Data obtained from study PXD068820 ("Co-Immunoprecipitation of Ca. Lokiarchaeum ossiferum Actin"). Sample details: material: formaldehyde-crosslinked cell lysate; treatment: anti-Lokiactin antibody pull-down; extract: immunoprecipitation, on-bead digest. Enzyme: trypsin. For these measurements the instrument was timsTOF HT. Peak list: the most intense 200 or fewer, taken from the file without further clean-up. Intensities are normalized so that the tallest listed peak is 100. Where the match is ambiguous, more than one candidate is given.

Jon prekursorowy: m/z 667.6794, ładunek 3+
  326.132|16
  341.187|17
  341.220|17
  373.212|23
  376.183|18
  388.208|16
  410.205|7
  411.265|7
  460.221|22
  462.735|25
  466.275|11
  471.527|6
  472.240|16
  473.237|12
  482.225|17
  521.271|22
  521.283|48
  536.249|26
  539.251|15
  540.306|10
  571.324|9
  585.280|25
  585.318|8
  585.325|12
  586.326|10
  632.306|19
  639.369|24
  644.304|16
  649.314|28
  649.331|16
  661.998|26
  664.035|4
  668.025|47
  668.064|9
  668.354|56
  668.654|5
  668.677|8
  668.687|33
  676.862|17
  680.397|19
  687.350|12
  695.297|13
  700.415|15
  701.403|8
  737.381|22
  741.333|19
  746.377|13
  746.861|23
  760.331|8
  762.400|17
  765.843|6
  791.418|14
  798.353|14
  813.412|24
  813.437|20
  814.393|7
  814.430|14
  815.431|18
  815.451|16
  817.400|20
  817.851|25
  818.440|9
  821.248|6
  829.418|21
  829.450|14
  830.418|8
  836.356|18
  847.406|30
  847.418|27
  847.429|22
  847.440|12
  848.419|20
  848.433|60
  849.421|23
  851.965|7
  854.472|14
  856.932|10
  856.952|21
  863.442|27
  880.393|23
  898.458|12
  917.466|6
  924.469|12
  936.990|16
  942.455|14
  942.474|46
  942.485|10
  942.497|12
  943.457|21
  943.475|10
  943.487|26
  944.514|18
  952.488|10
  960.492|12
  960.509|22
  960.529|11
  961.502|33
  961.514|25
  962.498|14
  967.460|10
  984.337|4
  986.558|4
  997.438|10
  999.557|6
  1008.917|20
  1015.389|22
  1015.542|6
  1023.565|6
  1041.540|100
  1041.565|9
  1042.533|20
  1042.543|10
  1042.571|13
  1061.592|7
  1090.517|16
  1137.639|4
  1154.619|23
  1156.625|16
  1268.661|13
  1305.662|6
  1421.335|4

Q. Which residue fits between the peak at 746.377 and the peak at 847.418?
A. They sit 101.041 apart, and that matches threonine (T) (residue mass 101.048).

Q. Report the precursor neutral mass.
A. 2000.016 Da [(m/z − 1.00728) × 3].

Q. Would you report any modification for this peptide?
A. No modifications to list.

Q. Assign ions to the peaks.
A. 341.187 [y3 +HGK]; 472.240 [y4 +M]; 585.318 [y5 +I]; 813.437 [y7 +DL]; 942.474 [y8 +E]; 1041.540 [y9 +V]; 521.271 [y9++]; 1154.619 [y10 +I]; 676.862 [y12++ +PT]; 936.990 [y16++]; 649.314 [b5]; 746.377 [b6 +P]; 847.418 [b7 +T]; 960.509 [b8 +I]; 924.469 [y8-H2O]; 462.735 [y8-H2O++]; 829.418 [b7-H2O]; 942.497 [b8-H2O]; 1041.565 [b9-H2O]; 521.283 [b9-H2O++]; 661.998 [precursor-NH3+++]; 540.306 [internal PTIVE]; 830.418 [b7-H2O 13C]; 848.419 [b7 13C]; 961.514 [b8 13C]; 1042.543 [y9 13C]

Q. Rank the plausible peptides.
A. {"KYELDPTIVEDLIMHGK": "99%"}

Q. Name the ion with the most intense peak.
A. Ion y9 is the peak at m/z 1041.540: the last 9 residues (VEDLIMHGK), charge 1+.